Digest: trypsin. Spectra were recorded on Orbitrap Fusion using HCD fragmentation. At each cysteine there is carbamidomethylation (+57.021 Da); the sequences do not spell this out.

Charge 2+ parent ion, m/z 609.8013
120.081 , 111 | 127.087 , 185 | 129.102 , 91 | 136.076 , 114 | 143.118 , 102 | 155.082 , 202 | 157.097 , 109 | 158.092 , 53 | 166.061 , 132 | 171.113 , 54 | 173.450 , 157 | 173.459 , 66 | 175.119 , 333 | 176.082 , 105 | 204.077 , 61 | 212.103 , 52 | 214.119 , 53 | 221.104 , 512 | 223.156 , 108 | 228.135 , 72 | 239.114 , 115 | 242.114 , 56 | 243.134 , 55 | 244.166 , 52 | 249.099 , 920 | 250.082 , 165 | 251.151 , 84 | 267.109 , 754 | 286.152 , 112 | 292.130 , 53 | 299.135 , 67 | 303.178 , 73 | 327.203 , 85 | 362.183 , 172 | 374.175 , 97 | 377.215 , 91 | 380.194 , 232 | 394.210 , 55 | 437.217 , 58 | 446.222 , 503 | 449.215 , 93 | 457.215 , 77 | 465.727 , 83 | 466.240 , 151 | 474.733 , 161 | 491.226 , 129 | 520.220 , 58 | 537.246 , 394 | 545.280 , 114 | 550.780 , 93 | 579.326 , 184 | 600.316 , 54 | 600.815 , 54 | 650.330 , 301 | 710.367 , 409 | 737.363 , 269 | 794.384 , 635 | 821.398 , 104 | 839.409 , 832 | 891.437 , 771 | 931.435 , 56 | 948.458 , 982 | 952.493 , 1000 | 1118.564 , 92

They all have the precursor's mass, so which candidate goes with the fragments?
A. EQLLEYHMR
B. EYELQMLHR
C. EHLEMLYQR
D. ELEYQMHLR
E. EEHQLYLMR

It is C, EHLEMLYQR.

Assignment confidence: 99%
Fragment ions: 136.076 Imm-Y | 158.092 y1-NH3 | 175.119 y1 | 223.156 internal HL-CO | 239.114 a2 | 243.134 internal LE | 249.099 b2-H2O | 251.151 internal HL | 267.109 b2 | 286.152 y2-NH3 | 292.130 internal YQ | 303.178 y2 | 362.183 b3-H2O | 374.175 internal LEM | 380.194 b3 | 449.215 y3-NH3 | 466.240 y3 | 491.226 b4-H2O | 545.280 y8 2+ | 579.326 y4 | 710.367 y5 | 821.398 y6-H2O | 839.409 y6 | 952.493 y7